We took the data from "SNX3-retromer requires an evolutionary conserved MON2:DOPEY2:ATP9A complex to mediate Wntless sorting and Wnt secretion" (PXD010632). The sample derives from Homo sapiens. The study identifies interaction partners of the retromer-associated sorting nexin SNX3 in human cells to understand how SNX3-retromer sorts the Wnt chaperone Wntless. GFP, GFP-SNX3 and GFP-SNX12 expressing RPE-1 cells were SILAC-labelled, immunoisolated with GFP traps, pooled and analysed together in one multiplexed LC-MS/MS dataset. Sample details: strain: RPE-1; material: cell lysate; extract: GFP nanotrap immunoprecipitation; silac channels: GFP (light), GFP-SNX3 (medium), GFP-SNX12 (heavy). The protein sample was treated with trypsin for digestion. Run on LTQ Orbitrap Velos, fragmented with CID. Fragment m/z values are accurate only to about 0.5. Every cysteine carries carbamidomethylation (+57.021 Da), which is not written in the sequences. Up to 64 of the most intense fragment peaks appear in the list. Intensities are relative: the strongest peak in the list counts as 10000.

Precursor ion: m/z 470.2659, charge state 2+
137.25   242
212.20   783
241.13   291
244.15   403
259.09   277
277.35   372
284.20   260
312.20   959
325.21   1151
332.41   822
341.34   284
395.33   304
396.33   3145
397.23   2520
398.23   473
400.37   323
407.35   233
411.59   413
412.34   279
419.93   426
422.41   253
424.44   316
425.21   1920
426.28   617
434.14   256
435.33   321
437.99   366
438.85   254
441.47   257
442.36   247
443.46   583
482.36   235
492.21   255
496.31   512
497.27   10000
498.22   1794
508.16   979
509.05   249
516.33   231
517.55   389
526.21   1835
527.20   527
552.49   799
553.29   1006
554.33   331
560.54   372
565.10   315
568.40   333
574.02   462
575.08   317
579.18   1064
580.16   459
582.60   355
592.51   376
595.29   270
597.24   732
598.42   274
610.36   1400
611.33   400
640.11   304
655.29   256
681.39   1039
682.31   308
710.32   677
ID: EEALTALGK[+8.0142] (firm, 99%)
Chemical formula: C34[13C]6H70N8[15N]2O15; Calculated monoisotopic mass: 938.5164 Da; Cleavages seen: 6 of 8; Protein match: Polyamine deacetylase HDAC10 (HDAC10, Q969S8); Protein's organism: Homo sapiens
Matched peaks: 212.20 y2, 241.13 b2-18, 259.09 b2, 312.20 b3-18, 325.21 y3, 332.41 y7-18(2+), 396.33 y4, 425.21 b4-18, 426.28 b4-18 13C, 497.27 y5, 498.22 y5 13C, 526.21 b5-18, 527.20 b5-18 13C, 597.24 b6-18, 598.42 b6-18 13C, 610.36 y6, 611.33 y6 13C, 681.39 y7, 682.31 y7 13C, 710.32 b7-18